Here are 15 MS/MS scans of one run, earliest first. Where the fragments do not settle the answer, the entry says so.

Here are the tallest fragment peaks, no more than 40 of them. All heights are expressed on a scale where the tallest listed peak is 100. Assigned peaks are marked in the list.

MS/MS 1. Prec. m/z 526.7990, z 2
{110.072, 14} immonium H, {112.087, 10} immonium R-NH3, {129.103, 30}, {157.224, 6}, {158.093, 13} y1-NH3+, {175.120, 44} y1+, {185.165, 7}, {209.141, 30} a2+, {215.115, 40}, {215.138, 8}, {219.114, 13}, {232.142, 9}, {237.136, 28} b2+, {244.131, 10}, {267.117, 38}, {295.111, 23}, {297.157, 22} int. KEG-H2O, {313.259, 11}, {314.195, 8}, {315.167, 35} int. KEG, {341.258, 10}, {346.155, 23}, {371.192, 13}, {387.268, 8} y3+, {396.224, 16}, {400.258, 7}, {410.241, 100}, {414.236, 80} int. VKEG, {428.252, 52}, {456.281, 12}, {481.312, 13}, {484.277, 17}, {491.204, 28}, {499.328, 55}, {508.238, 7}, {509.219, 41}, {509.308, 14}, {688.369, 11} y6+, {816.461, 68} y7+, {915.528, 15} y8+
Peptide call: HVKEGDVLR - high
Share of listed intensity explained: 38% | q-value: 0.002

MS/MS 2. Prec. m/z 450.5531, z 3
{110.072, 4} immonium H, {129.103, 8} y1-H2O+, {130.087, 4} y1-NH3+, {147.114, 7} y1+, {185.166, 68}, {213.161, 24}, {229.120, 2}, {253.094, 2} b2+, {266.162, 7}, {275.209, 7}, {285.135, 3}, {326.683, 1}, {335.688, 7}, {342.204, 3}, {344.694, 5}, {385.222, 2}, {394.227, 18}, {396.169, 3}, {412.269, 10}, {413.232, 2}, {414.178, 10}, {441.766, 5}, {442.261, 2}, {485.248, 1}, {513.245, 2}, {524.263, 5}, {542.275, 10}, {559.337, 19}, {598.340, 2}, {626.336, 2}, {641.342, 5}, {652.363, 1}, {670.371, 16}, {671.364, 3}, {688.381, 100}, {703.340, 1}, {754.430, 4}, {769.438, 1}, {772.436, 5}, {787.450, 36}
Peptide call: DHNHWREVEK - low

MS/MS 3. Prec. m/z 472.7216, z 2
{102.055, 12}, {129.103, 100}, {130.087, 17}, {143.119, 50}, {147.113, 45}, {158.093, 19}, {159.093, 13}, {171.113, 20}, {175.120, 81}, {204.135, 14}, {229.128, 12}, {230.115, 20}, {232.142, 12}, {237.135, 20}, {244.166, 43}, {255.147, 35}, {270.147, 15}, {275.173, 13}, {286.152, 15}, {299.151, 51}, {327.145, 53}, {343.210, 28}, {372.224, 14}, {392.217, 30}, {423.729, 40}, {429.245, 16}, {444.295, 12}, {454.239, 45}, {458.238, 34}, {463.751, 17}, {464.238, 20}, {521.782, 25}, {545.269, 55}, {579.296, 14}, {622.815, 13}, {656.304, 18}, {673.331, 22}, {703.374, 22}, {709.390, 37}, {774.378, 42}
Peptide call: unassigned

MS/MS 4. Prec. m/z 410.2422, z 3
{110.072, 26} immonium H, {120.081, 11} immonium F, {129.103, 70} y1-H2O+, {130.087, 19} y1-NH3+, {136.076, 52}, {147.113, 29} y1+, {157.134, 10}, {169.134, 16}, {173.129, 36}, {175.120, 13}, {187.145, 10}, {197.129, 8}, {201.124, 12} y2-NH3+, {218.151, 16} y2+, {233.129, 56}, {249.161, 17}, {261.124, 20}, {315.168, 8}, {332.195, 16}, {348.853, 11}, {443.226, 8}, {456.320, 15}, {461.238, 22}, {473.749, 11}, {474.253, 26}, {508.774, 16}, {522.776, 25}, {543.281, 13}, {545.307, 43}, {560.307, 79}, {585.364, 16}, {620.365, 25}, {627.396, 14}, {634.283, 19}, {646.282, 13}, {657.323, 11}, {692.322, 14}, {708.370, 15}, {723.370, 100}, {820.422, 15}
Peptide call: HKEIKDFLAK - low

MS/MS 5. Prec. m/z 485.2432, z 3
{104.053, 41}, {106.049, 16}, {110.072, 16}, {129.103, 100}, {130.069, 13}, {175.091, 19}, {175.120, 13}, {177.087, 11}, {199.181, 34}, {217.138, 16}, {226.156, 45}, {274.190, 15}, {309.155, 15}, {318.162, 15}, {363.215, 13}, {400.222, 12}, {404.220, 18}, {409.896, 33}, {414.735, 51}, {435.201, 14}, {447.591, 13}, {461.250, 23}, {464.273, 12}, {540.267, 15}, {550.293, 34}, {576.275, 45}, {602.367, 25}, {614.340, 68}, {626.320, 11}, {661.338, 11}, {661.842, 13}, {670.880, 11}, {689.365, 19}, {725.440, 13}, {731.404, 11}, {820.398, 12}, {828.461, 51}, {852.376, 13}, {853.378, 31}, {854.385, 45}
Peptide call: no reliable match

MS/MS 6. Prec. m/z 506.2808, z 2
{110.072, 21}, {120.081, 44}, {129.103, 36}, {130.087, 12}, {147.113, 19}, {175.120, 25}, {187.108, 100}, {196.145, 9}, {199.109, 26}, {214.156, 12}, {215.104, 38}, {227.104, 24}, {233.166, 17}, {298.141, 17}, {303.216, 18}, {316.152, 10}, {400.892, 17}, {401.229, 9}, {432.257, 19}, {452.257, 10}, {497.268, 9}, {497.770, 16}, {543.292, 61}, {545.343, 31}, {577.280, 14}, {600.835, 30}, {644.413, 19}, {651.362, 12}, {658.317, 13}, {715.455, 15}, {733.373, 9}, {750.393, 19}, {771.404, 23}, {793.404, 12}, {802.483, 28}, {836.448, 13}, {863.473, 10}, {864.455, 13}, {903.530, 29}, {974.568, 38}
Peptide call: unassigned
A peptide near this m/z would explain some peaks: DVTPEATSAVIEKR/3 at m/z 505.94, with y1+ 175.120, b2+ 215.104, y2+ 303.216, b3+ 316.152, y3+ 432.257, y4+ 545.343, y5+ 644.413, y7+ 802.483, y8+ 903.530, y9+ 974.568

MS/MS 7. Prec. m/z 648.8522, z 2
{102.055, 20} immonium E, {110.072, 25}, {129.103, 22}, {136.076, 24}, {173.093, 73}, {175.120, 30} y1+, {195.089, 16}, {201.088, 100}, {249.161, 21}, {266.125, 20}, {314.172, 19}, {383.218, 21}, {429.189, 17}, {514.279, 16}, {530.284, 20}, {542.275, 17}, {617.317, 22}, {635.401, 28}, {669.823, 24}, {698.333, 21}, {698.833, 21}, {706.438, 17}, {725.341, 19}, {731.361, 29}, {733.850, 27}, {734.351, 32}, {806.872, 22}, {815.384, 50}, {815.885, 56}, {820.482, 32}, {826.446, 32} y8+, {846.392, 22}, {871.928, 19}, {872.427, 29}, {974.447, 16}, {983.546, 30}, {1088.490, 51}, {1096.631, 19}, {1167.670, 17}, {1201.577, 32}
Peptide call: VSIGNPETAPVGR - low
Looks chimeric with: AEIYAGHLNQDNSFAHR/3 at m/z 648.31, with b2+ 201.088, b3+ 314.172, y3+ 383.218, y4+ 530.284, y5+ 617.317, y6+ 731.361, y8+ 974.447, y9+ 1088.490, y10+ 1201.577

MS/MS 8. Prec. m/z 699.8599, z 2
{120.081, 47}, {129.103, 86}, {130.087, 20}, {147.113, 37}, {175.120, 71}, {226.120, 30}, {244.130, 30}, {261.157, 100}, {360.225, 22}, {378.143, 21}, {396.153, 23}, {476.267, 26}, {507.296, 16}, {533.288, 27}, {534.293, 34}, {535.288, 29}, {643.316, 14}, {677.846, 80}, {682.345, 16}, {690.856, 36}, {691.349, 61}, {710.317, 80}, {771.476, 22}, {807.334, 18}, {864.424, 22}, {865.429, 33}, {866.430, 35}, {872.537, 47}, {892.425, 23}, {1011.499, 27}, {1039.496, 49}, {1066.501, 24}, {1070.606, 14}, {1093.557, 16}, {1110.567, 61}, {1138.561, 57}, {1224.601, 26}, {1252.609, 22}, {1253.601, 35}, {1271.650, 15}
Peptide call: unknown

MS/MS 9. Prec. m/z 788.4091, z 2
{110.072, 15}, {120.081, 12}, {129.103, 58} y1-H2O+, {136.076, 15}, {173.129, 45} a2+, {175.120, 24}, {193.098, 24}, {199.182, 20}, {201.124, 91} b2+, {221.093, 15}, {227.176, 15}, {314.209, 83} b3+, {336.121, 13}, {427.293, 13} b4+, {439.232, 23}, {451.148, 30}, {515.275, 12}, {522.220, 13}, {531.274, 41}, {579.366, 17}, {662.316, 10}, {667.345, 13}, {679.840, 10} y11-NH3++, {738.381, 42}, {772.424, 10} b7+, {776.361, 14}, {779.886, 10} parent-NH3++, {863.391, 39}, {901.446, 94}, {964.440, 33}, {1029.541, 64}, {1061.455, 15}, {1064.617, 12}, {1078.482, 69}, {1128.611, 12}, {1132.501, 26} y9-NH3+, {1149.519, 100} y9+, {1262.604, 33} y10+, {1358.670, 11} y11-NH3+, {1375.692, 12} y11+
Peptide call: SLILEESQEEK[Acetyl]TK - very low

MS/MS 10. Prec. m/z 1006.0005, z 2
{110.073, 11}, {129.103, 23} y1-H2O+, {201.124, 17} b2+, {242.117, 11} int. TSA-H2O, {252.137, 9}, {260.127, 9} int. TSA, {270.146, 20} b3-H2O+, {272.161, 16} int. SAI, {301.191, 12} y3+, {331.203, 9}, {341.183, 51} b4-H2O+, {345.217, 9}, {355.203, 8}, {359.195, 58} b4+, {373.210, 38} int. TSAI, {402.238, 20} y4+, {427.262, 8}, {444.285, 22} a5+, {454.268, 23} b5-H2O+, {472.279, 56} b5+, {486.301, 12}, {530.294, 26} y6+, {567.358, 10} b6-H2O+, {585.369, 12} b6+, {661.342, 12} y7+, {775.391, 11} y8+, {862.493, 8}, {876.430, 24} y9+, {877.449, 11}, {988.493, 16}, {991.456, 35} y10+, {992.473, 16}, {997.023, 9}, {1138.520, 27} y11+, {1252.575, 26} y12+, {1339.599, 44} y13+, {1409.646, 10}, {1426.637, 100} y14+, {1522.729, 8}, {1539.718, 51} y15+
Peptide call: VTSAIISSNFDTNMGATGPK - high
Share of listed intensity explained: 84% | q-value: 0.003

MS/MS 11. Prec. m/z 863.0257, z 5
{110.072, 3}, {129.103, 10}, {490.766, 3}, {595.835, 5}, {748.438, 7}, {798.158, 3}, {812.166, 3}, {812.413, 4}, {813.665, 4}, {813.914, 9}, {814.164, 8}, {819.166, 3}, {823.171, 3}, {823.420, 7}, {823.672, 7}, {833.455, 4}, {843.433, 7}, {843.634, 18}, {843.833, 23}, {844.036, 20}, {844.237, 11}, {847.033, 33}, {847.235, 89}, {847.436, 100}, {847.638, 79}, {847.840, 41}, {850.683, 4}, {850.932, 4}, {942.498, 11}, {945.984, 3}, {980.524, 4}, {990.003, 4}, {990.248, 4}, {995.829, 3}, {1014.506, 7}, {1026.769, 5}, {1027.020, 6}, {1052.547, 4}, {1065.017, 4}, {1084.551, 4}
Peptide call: unknown

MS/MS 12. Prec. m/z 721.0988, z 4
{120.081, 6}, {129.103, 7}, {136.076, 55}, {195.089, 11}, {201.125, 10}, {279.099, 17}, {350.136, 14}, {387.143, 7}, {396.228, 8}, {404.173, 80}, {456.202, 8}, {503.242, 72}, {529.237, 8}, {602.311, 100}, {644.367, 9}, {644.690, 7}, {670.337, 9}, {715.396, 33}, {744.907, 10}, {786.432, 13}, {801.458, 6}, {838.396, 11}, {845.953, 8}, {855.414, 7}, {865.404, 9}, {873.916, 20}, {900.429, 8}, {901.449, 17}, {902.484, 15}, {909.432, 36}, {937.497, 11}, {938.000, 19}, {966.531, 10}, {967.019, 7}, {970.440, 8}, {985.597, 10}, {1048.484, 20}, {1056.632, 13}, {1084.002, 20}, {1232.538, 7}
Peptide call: none found

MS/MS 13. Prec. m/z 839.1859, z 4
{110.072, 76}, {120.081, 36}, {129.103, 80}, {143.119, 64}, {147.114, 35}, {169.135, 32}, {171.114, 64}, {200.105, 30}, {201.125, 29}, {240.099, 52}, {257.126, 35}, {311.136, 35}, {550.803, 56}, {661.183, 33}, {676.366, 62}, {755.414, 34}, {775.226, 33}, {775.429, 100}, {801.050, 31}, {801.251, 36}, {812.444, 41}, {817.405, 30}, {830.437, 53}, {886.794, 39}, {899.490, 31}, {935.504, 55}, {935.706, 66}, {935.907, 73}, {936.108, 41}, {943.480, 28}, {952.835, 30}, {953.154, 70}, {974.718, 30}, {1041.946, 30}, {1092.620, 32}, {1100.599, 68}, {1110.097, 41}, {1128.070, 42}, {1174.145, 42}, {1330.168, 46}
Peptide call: unidentified

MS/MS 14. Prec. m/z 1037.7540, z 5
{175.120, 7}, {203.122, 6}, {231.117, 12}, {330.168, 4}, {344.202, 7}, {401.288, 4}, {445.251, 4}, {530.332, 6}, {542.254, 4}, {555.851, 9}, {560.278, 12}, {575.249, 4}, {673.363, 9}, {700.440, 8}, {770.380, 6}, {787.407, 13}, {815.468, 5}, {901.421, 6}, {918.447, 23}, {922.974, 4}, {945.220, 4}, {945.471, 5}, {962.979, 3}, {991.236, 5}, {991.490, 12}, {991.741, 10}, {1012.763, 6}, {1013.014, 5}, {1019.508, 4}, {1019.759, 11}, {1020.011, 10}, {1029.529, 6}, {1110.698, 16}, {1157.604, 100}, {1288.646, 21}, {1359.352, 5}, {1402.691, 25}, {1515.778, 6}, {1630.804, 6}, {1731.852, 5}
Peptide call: no reliable match
A peptide near this m/z would explain some peaks: MVITDLNMPNMDGIELIR/2 at m/z 1038.03, with y1+ 175.120, b2+ 231.117, b3+ 344.202, y3+ 401.288, b4+ 445.251, y4+ 530.332, b5+ 560.278, b6+ 673.363, y6+ 700.440, b7+ 787.407, y7+ 815.468, b8+ 918.447, y10+ 1157.604, y11+ 1288.646, y12+ 1402.691

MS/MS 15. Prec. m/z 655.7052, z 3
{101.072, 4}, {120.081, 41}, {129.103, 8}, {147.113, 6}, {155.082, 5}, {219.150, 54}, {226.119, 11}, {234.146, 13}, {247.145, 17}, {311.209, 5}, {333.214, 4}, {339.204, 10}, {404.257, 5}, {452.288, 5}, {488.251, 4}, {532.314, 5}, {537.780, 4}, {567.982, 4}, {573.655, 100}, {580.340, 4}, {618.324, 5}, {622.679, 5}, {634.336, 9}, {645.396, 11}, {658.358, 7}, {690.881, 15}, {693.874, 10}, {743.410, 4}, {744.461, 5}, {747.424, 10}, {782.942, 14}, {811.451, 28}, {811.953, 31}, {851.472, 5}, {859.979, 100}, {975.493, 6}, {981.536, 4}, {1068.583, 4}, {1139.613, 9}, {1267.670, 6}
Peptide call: none found

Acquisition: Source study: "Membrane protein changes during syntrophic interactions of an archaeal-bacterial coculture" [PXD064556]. Species in the dataset: Nitratidesulfovibrio vulgaris str. Hildenborough and Methanococcus maripaludis S2. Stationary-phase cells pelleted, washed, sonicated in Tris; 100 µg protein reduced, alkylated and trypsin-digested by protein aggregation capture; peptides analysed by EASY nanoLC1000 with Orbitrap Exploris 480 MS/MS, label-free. Sample details: material: whole cells; medium: CCMA medium, anaerobic, 37 °C; time: stationary phase. The sample was digested using trypsin. The fragmentation method was HCD, and the measurements were made on Orbitrap Exploris 480.